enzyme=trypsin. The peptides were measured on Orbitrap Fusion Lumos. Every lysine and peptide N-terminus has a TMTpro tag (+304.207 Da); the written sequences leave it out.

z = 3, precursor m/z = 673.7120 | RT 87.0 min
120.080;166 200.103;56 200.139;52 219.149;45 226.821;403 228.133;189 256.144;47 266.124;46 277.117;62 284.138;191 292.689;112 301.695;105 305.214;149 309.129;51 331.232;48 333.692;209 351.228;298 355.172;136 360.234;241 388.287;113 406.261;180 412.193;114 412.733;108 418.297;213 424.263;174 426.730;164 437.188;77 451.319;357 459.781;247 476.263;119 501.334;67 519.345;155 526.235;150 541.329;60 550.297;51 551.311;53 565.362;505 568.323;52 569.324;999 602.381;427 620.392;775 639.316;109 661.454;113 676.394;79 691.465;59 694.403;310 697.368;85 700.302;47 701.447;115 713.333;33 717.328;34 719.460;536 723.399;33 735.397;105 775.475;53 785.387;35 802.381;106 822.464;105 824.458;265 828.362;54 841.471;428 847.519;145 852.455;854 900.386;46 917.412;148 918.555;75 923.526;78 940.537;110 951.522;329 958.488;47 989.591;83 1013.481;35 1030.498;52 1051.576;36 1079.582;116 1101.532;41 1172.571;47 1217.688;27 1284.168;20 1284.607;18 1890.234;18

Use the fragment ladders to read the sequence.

The precursor ion (m/z 673.7120, charge 3+) has a neutral mass of 2018.114 Da.

y series from the C-terminal end, starting value H2O + H+ (19.018):
y1 451.319: +432.301 = K(+304.21)
y2 565.362: +114.043 = N
y3 694.403: +129.041 = E
y4 841.471: +147.068 = F
y5 940.537: +99.066 = V
Intact peptide (MH+) less the final y ion: 1078.58 = an unread stretch

b series read N-terminus first; origin at a proton (1.007):
b1 406.261: +405.254 = T with the terminal +304.21
b2 569.324: +163.063 = Y
b4 852.455: +283.131 = tentatively P + W, order unknown
b5 951.522: +99.067 = V
b6 1079.582: +128.060 = Q

Putting the steps together: TY<283.131>VQVFENK. This is not a full sequence.

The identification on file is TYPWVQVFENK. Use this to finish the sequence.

PW accounts for the 283.131 gap (calc. 283.132).
Its calculated mass is 2018.112 Da, and the precursor gives 2018.114.

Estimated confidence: 0.99
Marked peaks:
451.319: y1
565.362: y2
694.403: y3
841.471: y4
940.537: y5
406.261: b1
569.324: b2
852.455: b4
951.522: b5
1079.582: b6
676.394: y3-H2O
1051.576: y6-NH3
551.311: b2-H2O
541.329: a2
824.458: a4
923.526: a5
120.080: Imm-F
305.214: tag ion
Likely interfering peptide: ITTVQAAIDYINGHQA [z=3] - y3 355.172, y4 412.193, b2 519.345, y5 526.235, b3 620.392, y6 639.316, b4 719.460, y7 802.381, b5 847.519, y8 917.412, b6 918.555, b7 989.591, y9 1030.498, y10 1101.532, y11 1172.571